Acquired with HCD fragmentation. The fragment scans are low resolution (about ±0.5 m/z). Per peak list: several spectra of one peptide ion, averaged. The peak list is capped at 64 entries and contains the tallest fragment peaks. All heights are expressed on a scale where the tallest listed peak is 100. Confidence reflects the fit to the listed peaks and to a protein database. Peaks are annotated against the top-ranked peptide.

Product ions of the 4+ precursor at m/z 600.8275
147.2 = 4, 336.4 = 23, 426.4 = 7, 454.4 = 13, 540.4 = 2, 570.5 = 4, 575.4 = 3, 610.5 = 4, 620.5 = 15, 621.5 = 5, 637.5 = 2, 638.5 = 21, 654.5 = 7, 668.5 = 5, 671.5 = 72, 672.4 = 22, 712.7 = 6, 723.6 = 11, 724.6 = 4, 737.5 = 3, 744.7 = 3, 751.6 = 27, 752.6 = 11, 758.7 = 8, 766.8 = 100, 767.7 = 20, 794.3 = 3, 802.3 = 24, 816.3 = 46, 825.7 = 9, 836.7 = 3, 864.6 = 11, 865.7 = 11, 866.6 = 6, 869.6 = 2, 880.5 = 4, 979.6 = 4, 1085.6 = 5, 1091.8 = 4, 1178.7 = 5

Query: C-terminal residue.
Residue: lysine (K).

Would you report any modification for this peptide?
No, nothing to report.

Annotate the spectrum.
147.2 = y1, 336.4 = y6++, 454.4 = b4, 610.5 = a6, 620.5 = b6-H2O, 638.5 = b6, 654.5 = y6-NH3, 671.5 = y6, 672.4 = y6 iso1, 712.7 = y13++, 723.6 = a7, 751.6 = b7, 752.6 = b7 iso1, 766.8 = b14++, 816.3 = b15++, 825.7 = y15++, 836.7 = a8, 864.6 = b8, 869.6 = y8, 1085.6 = y10, 1091.8 = b10, 1178.7 = b11

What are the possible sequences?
{"RPSLPSILLNSHTDVVPSEPNK": "99%"}

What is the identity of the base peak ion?
m/z: 766.8 | Ion: b14++ | Description: the first 14 residues (RPSLPSILLNSHTD), charge 2+

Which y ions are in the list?
y1, y6, y8, y10, y13 and y15.